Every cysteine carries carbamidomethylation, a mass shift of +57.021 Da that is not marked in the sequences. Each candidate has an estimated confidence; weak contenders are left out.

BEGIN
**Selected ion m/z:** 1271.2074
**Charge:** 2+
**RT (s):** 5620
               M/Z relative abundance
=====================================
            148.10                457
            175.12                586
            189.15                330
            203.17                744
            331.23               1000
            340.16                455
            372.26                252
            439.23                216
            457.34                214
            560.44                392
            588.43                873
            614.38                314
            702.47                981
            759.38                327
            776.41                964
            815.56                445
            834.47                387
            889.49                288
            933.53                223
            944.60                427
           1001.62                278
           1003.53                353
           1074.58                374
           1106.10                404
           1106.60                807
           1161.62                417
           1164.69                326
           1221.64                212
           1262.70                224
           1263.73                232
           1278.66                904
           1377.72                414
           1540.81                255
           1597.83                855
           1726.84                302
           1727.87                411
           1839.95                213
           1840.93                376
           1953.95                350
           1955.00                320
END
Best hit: [Dimethyl:2H(4)]-VAQPK[Dimethyl:2H(4)]NLEGYVGFANLPNQVYR (very likely)
Mods: a deuterated dimethyl label on the N-terminus and a deuterated dimethyl label on K5; Calculated mass: 2540.3991 Da; Matched intensity: 85%; Bonds covered: 15 of 21; From protein: Septin (Septin7, E9Q1G8); Residues: 21-42; Precursor neutral mass: 2540.400 Da; Order not fixed by the main ion series: V1-A2, P4-K5, P17-Y21
Labelled peaks: 175.12 y1 | 203.17 b2 | 331.23 b3 | 340.16 internal PNQ | 372.26 internal PK[Dimethyl:2H(4)]N | 439.23 internal NLPN | 560.44 a5 | 588.43 b5 | 614.38 internal PK[Dimethyl:2H(4)]NLE | 702.47 b6 | 759.38 y6-NH3 | 776.41 y6 | 815.56 b7 | 889.49 y7 | 944.60 b8 | 1001.62 b9 | 1003.53 y8 | 1074.58 y9 | 1106.10 y19++ | 1106.60 y19++ isotope | 1161.62 y20-NH3++ | 1164.69 b10 | 1221.64 y10 | 1262.70 precursor-NH3++ | 1263.73 b11 | 1278.66 y11 | 1377.72 y12 | 1540.81 y13 | 1597.83 y14 | 1726.84 y15 | 1839.95 y16 | 1953.95 y17

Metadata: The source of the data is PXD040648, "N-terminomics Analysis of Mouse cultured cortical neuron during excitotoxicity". Biological source: Mus musculus. Conditions of this sample: strain: C57BL/6; material: primary cortical neurons (embryonic, 7 days in vitro); medium: neurobasal medium with B27; extract: N-terminal peptide enrichment (TAILS); fraction: fraction 2. Digest: trypsin. Fragmentation: HCD; instrument: LTQ Orbitrap.